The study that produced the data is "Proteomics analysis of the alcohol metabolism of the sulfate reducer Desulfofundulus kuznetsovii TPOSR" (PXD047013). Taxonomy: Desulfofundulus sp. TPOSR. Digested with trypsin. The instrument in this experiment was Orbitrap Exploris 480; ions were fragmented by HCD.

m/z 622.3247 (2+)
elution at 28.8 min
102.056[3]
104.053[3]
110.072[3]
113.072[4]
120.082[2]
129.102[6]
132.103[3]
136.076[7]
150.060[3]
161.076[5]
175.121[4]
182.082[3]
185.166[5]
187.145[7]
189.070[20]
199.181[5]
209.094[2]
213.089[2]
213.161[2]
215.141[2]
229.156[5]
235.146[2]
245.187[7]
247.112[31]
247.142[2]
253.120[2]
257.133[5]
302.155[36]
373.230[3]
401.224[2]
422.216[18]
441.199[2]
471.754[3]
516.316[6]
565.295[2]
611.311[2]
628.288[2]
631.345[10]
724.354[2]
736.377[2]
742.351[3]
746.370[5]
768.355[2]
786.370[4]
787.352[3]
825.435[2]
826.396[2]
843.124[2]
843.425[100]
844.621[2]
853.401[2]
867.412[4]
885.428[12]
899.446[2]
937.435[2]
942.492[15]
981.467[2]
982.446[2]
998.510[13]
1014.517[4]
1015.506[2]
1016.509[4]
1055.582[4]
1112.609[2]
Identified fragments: y1 +R at 175.121; y4 +IVE at 516.316; y5 +D at 631.345; y6 +D at 746.370; y7 +P at 843.425; y7++ at 422.216; y8 +V at 942.492; y8++ at 471.754; y9 +I at 1055.582; b2 +GM at 189.070; b3 +I at 302.155; b4 +V at 401.224; y7-NH3 at 826.396; a2 at 161.076; a4 at 373.230; internal-IV-CO at 185.166; internal-PD at 213.089; internal-IV at 213.161; internal-PDDI at 441.199; Imm-E at 102.056; Imm-M at 104.053
Interpretation: GMIVPDDIVER
P(correct): 0.99
PTMs: none; Theoretical neutral mass: 1242.6278 Da; Intensity explained: 59%; Backbone bonds with an ion: 7 of 10; Observed mass: 1242.635 Da